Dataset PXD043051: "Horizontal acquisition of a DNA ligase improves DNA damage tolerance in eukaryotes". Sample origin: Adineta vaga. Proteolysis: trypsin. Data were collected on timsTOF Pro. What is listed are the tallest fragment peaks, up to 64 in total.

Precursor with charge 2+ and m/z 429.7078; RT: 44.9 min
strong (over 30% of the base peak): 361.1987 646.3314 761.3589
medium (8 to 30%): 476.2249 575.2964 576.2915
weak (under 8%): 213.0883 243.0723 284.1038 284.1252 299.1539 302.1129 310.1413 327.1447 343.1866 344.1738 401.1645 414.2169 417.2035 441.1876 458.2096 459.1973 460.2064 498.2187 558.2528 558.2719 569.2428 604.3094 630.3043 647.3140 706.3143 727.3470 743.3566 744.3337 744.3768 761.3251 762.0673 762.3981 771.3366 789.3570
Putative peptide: PDAVDWR
Confidence: confident
Formula: C38H55N11O12; Intensity explained: 87%; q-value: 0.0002; Neutral mass: 857.401 Da; Peptide ends: one end was not made by the enzyme
Marked peaks: y2 +WR = 361.1987, y3 +D = 476.2249, y4 +V = 575.2964, y5 +A = 646.3314, y6 +D = 761.3589, b2 +PD = 213.0883, b3 +A = 284.1252, b5 +VD = 498.2187, y2-H2O = 343.1866, y2-NH3 = 344.1738, y3-H2O = 458.2096, y3-NH3 = 459.1973, y4-NH3 = 558.2719, y6-H2O = 743.3566, y6-NH3 = 744.3337, int DW = 302.1129, int DAVD = 401.1645